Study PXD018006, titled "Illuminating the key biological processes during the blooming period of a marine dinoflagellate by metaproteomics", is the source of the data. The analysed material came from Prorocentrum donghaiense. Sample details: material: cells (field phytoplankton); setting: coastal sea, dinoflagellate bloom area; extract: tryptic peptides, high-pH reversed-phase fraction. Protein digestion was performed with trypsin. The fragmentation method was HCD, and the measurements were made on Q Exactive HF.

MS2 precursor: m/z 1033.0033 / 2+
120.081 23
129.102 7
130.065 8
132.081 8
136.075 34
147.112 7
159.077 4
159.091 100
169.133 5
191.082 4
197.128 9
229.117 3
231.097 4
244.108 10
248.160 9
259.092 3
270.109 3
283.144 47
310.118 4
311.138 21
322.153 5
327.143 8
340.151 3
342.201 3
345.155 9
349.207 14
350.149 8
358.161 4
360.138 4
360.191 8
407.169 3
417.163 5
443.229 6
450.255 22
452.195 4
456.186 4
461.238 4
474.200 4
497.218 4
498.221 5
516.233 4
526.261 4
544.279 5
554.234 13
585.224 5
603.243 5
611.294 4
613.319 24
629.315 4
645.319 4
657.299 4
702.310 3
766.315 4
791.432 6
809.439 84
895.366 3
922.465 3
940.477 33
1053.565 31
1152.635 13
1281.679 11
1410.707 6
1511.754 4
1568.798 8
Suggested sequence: FYWGTEEVLMPVYTTTK 75%
Observed mass: 2063.992 Da
Annotated peaks: 147.11 y(1) | 248.16 y(2) | 349.21 y(3) | 450.26 y(4) | 613.32 y(5) | 809.44 y(7) | 940.48 y(8) | 1053.57 y(9) | 1152.64 y(10) | 1281.68 y(11) | 1410.71 y(12) | 1511.75 y(13) | 1568.80 y(14) | 311.14 b(2) | 497.22 b(3) | 554.23 b(4) | 129.10 y(1)-H2O | 791.43 y(7)-H2O | 922.47 y(8)-H2O | 766.32 b(6)-H2O | 895.37 b(7)-H2O | 283.14 a(2) | 159.08 internal GT | 169.13 internal PV-CO | 197.13 internal PV | 229.12 internal EV | 231.10 internal TE | 244.11 internal WG | 259.09 internal EE | 322.15 internal YW-CO | 327.14 internal WGT-H2O | 340.15 internal EEV-H2O | 342.20 internal EVL | 345.16 internal WGT | 350.15 internal YW | 358.16 internal EEV | 360.14 internal TEE | 360.19 internal PVY | 407.17 internal YWG | 417.16 internal GTEE | 461.24 internal PVYT | 474.20 internal WGTE | 120.08 imm F | 136.08 imm Y | 159.09 imm W